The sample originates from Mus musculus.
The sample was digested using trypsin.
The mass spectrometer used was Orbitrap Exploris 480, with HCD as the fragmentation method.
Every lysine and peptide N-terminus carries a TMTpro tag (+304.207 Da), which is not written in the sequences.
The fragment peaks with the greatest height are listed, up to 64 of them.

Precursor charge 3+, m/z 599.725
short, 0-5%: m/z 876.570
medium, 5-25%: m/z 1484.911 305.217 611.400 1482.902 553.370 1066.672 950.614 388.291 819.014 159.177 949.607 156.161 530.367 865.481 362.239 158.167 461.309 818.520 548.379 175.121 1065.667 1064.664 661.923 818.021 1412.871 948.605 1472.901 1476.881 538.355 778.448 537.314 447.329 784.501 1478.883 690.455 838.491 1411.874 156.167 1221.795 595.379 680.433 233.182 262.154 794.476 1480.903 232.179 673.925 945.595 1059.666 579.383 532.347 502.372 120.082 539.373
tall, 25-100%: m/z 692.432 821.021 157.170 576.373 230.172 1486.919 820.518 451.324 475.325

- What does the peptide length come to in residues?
  Residues: 9.

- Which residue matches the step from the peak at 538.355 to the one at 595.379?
  The residue mass of glycine (G) is 57.021, which matches the gap of 57.024.

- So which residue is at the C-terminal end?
  Lysine, K.

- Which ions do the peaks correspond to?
  * 451.32 = y(1)
* 538.36 = y(2)
* 595.38 = y(3)
* 692.43 = y(4)
* 1221.80 = y(6)
* 611.40 = y(6)(2+)
* 661.92 = y(7)(2+)
* 362.24 = b(1)
* 475.33 = b(2)
* 576.37 = b(3)
* 553.37 = b(5)(2+)
* 673.93 = b(8)(2+)
* 447.33 = a(2)
* 548.38 = a(3)
* 305.22 = cleaved tag

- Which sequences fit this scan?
  GLTPKPGSK - 0.99